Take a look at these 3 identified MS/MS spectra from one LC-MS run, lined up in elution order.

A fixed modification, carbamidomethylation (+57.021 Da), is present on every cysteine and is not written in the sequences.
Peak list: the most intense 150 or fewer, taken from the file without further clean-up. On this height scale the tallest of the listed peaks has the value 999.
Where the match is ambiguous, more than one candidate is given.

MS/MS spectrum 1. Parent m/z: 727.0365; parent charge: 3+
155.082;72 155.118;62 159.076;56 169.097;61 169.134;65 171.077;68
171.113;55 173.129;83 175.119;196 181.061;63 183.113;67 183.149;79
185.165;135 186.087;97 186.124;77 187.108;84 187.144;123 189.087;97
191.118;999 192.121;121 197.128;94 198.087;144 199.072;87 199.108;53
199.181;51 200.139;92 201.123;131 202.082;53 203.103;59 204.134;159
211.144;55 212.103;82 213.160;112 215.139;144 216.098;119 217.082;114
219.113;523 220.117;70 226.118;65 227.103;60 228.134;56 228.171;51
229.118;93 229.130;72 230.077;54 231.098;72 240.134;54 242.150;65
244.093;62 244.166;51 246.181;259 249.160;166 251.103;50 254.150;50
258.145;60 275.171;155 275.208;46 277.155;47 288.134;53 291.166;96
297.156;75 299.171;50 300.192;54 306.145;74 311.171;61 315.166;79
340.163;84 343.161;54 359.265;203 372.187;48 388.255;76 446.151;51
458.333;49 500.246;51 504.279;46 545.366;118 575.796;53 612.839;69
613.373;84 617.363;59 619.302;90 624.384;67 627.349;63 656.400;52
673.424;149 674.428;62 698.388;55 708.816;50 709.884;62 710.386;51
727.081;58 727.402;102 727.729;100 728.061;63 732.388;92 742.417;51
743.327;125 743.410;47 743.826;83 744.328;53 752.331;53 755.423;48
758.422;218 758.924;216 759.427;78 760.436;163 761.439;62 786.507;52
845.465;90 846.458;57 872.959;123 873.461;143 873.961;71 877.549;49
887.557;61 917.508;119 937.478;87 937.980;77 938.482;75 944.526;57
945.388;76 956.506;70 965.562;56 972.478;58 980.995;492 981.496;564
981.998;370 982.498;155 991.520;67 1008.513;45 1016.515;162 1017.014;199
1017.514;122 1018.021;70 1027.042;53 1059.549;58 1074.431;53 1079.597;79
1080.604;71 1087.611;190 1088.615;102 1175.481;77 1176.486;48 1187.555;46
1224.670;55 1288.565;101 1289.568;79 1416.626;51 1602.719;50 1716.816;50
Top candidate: FASENDVREDETIQSVLVK
Estimated confidence: 99%
Modified residues: none | Chemical formula: C93H151N25O35 | Bonds covered: 12 of 18 | Protein's organism: Aliivibrio salmonicida | Neutral mass: 2178.088 Da | Order taken from the database: N5-D6, V7-E11, V18-K19
Peak annotations:
246.181  y2
359.265  y3
458.333  y4
545.366  y5
673.424  y6
786.507  y7
887.557  y8
758.422  y13++
872.959  y15++
937.478  y16++
980.995  y17++
1016.515  y18++
219.113  b2
306.145  b3
228.171  y2-H2O
656.400  y6-NH3
972.478  y17-NH3++
288.134  b3-H2O
191.118  a2
297.156  internal QSV-H2O
300.192  internal SVL
315.166  internal QSV
446.151  internal SEND
500.246  internal DVRE
192.121  a2 iso1
220.117  b2 iso1
674.428  y6 iso1
758.924  y13++ iso1
759.427  y13++ iso2
873.461  y15++ iso1
873.961  y15++ iso2
937.980  y16++ iso1
938.482  y16++ iso2
981.496  y17++ iso1
981.998  y17++ iso2
982.498  y17++ iso3
1017.014  y18++ iso1
1017.514  y18++ iso2
1018.021  y18++ iso3
Further peaks fit a co-eluting peptide: KLNSAVFPGGQGGPLMHVIAGK/3 at m/z 726.73, with y2 204.134, y3 275.171, y4 388.255, y6 624.384, y7 755.423, b7 760.436, y9 965.562, y11 1079.597

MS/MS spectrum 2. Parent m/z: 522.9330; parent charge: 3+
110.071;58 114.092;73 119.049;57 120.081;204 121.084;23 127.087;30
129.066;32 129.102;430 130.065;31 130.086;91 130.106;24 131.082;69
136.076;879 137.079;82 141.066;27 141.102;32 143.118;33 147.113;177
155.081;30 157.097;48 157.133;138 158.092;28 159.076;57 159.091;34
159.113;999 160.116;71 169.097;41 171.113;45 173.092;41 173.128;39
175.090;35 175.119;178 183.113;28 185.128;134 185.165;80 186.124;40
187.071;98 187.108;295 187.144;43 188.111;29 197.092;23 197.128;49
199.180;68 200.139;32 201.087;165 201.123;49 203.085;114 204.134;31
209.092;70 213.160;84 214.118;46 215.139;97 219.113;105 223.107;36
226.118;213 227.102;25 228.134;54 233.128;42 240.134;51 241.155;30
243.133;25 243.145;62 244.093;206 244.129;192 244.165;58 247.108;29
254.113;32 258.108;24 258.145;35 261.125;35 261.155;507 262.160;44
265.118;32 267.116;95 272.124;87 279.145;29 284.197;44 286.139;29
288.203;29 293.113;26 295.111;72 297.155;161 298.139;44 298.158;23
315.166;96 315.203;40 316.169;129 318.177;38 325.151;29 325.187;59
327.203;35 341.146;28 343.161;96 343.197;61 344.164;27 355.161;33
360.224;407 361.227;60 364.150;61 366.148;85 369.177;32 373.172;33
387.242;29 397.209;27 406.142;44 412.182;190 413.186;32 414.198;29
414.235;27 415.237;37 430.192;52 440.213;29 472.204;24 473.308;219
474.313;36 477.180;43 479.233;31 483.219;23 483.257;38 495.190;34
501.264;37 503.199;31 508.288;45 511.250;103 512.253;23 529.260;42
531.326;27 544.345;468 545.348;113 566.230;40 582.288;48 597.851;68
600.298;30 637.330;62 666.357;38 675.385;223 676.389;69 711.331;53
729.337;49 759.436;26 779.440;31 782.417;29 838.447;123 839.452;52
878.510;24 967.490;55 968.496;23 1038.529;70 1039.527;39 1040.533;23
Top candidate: SVADGVAEYMAIVNK
Estimated confidence: 99%
Modified residues: none | Chemical formula: C68H111N17O23S | Bonds covered: 13 of 14 | Protein's organism: Aliivibrio salmonicida | Neutral mass: 1565.777 Da | Order taken from the database: S1-V2
Peak annotations:
147.113  y1
261.155  y2
131.082  y2++
360.224  y3
473.308  y4
544.345  y5
675.385  y6
838.447  y7
967.490  y8
1038.529  y9
187.108  b2
258.145  b3
373.172  b4
430.192  b5
529.260  b6
600.298  b7
729.337  b8
129.102  y1-H2O
130.086  y1-NH3
243.145  y2-H2O
244.129  y2-NH3
343.197  y3-NH3
169.097  b2-H2O
240.134  b3-H2O
355.161  b4-H2O
412.182  b5-H2O
511.250  b6-H2O
582.288  b7-H2O
711.331  b8-H2O
159.113  a2
501.264  a6
143.118  internal VA-CO
157.097  internal GV
157.133  internal AI-CO
159.076  internal AD-CO
171.113  internal VA
173.092  internal AE-CO
175.090  internal MA-CO
185.128  internal AI
185.165  internal IV-CO
186.124  internal VN-CO
187.071  internal AD
201.087  internal AE
203.085  internal MA
213.160  internal IV
214.118  internal VN
228.134  internal GVA
244.093  internal ADG
265.118  internal EY-CO
267.116  internal YM-CO
272.124  internal DGV
284.197  internal AIV
286.139  internal VAD
293.113  internal EY
295.111  internal YM
316.169  internal MAI
327.203  internal IVN
343.161  internal VADG
364.150  internal AEY
366.148  internal YMA
415.237  internal MAIV
479.233  internal YMAI
495.190  internal AEYM
136.076  immonium Y
130.106  y1-H2O iso1
137.079  immonium Y iso1
160.116  a2 iso1
188.111  b2 iso1
262.160  y2 iso1
344.164  internal VADG iso1
361.227  y3 iso1
413.186  b5-H2O iso1
474.313  y4 iso1
512.253  b6-H2O iso1
545.348  y5 iso1
676.389  y6 iso1
839.452  y7 iso1
968.496  y8 iso1
1039.527  y9 iso1
1040.533  y9 iso2

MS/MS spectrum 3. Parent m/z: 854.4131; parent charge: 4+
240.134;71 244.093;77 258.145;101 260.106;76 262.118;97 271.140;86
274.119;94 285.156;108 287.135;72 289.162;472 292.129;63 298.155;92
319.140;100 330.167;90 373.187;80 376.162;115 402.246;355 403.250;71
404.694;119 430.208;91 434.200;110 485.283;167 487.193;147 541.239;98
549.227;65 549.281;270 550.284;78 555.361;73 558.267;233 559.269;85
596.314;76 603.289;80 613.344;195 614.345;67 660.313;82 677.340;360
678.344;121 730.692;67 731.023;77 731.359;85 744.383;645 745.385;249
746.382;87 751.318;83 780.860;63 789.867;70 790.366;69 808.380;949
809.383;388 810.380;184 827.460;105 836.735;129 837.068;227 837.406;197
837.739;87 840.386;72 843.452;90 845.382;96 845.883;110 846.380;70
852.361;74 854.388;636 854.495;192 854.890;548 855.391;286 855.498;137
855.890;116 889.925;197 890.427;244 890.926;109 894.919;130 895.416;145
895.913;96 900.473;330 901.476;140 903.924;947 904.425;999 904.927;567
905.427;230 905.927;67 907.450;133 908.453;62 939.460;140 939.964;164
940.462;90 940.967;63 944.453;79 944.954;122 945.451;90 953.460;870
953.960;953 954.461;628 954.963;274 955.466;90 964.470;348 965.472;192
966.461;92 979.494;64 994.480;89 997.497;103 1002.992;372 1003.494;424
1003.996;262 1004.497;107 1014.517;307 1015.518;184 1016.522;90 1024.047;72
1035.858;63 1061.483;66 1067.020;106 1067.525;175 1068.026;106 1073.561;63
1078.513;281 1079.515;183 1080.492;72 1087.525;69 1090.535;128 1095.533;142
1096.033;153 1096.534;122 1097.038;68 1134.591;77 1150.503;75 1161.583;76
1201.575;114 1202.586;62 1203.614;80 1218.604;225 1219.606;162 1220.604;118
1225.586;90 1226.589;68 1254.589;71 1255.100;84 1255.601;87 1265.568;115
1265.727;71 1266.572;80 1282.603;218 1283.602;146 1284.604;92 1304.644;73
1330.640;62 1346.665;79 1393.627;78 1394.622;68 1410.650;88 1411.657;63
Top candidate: KWQDQSGQDRFTTEVVVQGFNGVMQM[Oxidation]LGGR
Estimated confidence: 99%
Modified residues: oxidation on M26 | Chemical formula: C146H228N44O47S2 | Bonds covered: 15 of 29 | Protein's organism: Aliivibrio salmonicida | Neutral mass: 3413.623 Da | Order taken from the database: K1-D4, Q5-T13, E14-V15, G28-R30
Peak annotations:
289.162  y3
402.246  y4
549.281  y5
677.340  y6
808.380  y7
404.694  y7++
907.450  y8
964.470  y9
1078.513  y10
1225.586  y11
1282.603  y12
1410.650  y13
558.267  b4
789.867  b13++
903.924  b15++
953.460  b16++
1002.992  b17++
1067.020  b18++
1095.533  b19++
730.692  b19+++
1254.589  b22++
836.735  b22+++
485.283  y5-CH4SO
613.344  y6-CH4SO
660.313  y6-NH3
744.383  y7-CH4SO
843.452  y8-CH4SO
890.427  y8-NH3
900.473  y9-CH4SO
1014.517  y10-CH4SO
1061.483  y10-NH3
1161.583  y11-CH4SO
1218.604  y12-CH4SO
1265.568  y12-NH3
1346.665  y13-CH4SO
1393.627  y13-NH3
298.155  b2-NH3
541.239  b4-NH3
780.860  b13-H2O++
845.382  b14-H2O++
845.883  b14-NH3++
894.919  b15-H2O++
944.453  b16-H2O++
944.954  b16-NH3++
994.480  b17-NH3++
244.093  internal QD
260.106  internal MQ
262.118  internal FN
271.140  internal NGV
285.156  internal VQG
319.140  internal GFN
330.167  internal TEV
376.162  internal GFNG
403.250  y4 iso1
550.284  y5 iso1
559.269  b4 iso1
614.345  y6-CH4SO iso1
678.344  y6 iso1
731.023  b19+++ iso1
731.359  b19+++ iso2
745.385  y7-CH4SO iso1
746.382  y7-CH4SO iso2
790.366  b13++ iso1
809.383  y7 iso1
810.380  y7 iso2
837.068  b22+++ iso1
837.406  b22+++ iso2
837.739  b22+++ iso3
846.380  b14-NH3++ iso1
895.416  b15-H2O++ iso1
895.913  b15-H2O++ iso2
901.476  y9-CH4SO iso1
904.425  b15++ iso1
904.927  b15++ iso2
905.427  b15++ iso3
908.453  y8 iso1
945.451  b16-NH3++ iso1
953.960  b16++ iso1
954.461  b16++ iso2
954.963  b16++ iso3
965.472  y9 iso1
1003.494  b17++ iso1
1003.996  b17++ iso2
1004.497  b17++ iso3
1015.518  y10-CH4SO iso1
1016.522  y10-CH4SO iso2
1067.525  b18++ iso1
1068.026  b18++ iso2
1079.515  y10 iso1
1096.033  b19++ iso1
1096.534  b19++ iso2
1097.038  b19++ iso3
1219.606  y12-CH4SO iso1
1220.604  y12-CH4SO iso2
1226.589  y11 iso1
1255.100  b22++ iso1
1255.601  b22++ iso2
1266.572  y12-NH3 iso1
1283.602  y12 iso1
1284.604  y12 iso2
1394.622  y13-NH3 iso1
1411.657  y13 iso1

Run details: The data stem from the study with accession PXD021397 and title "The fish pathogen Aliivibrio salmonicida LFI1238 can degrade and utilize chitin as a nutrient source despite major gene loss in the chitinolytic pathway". The material is from Aliivibrio salmonicida LFI1238. Conditions of this sample: strain: LFI1238; medium: minimal medium with 1% beta-chitin as sole carbon source; time: mid-exponential phase. Proteolysis: trypsin. Acquired on Q Exactive with HCD.